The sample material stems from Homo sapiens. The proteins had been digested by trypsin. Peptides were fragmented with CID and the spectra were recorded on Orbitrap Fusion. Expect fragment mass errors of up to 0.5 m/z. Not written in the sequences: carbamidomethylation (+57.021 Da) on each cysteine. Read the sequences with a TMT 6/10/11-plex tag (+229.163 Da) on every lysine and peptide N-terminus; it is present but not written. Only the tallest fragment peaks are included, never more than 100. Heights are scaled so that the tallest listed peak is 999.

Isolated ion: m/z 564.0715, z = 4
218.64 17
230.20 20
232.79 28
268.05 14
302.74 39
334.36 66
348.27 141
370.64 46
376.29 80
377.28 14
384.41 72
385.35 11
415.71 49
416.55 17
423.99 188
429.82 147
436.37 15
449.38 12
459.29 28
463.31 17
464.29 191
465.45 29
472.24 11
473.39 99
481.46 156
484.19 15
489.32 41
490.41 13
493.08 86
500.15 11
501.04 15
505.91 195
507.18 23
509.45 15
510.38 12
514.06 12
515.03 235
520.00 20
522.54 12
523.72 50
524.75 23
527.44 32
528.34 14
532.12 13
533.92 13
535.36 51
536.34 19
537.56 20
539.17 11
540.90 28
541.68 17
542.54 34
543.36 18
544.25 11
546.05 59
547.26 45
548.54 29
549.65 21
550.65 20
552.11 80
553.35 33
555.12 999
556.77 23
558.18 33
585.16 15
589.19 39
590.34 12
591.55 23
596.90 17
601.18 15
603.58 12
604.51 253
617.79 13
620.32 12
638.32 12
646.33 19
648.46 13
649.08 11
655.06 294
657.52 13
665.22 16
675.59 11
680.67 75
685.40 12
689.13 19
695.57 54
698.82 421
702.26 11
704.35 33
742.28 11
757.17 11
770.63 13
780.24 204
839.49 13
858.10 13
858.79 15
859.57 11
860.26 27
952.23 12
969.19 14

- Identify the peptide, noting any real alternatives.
  #1 PHACYSTVFDKLK [almost certain]

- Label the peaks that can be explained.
  - b(2)^2+, 232.79
- b(4)^2+, 348.27
- y(1), 376.29
- y(1) 13C, 377.28
- y(3)^2+, 423.99
- b(5)^2+, 429.82
- b(2), 464.29
- b(2) 13C, 465.45
- b(6)^2+, 473.39
- y(4)^2+, 481.46
- y(2), 489.32
- y(2) 13C, 490.41
- b(7)^2+, 523.72
- b(3), 535.36
- b(3) 13C, 536.34
- y(5)^2+, 555.12
- y(6)^2+, 604.51
- y(7)^2+, 655.06
- y(8)^2+, 698.82
- b(10)^2+, 704.35
- y(9)^2+, 780.24
- y(10)^2+, 860.26

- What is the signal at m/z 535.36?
  m/z 535.36, ion b(3), the first 3 residues (PHA), charge 1+.

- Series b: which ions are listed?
  b2, b3, b4, b5, b6, b7 and b10.

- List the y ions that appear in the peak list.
  y1, y2, y3, y4, y5, y6, y7, y8, y9 and y10.

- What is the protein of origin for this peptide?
  Albumin (ALB, P02769, Bos taurus), residues 389 to 401.